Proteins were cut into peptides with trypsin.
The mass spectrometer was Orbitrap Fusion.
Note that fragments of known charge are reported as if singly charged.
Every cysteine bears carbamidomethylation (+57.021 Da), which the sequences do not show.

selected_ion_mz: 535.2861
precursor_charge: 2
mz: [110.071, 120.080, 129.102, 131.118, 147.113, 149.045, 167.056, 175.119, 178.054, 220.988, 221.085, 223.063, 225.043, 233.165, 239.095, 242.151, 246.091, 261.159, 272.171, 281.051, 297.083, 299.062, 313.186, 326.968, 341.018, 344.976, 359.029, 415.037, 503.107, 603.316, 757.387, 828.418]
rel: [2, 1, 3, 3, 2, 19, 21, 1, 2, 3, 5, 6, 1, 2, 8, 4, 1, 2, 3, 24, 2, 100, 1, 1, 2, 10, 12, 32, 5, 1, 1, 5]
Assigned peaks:
  175.119 y1
  242.151 b2
  272.171 y2
  313.186 b3
  757.387 y6
  828.418 y7
Best match: LQAVQEEPR
Confidence in the match: 0.90
Molecular formula: C45H76N14O16
Error: +1.2 ppm
Precursor neutral mass: 1068.558 Da
Order taken from the database: L1-Q2, V4-E7